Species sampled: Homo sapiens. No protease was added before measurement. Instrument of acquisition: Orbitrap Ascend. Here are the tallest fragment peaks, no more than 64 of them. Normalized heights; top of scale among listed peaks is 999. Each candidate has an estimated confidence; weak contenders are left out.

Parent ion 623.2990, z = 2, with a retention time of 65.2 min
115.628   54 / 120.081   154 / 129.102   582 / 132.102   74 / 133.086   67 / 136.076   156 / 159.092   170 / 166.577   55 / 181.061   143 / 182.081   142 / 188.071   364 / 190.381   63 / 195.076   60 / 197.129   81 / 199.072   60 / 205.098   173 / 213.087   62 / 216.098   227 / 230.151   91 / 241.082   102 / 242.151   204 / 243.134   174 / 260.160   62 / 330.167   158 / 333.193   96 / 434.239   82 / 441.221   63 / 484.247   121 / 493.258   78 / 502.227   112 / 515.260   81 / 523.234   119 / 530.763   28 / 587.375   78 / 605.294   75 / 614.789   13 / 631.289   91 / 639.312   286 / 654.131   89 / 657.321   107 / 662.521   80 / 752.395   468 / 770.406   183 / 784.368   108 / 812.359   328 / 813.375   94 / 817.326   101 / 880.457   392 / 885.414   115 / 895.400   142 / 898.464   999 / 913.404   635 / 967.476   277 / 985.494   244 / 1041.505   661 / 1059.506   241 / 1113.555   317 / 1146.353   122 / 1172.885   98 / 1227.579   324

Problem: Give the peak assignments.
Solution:
y1 205.098
y2 333.193
y3 434.239
y7 2+ 515.260
b4 502.227
b6 812.359
b7 913.404
b8 1041.505
b2-H2O 199.072
b5-H2O 631.289
b7-H2O 895.400
a6 784.368
a7 885.414
p-NH3 2+ 614.789
F immonium 120.081
Y immonium 136.076
W immonium 159.092

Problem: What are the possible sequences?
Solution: SEERFYTKW
Confidence: 0.99

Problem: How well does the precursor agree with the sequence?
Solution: The m/z should be 623.2986 in theory, so the error is +0.7 ppm.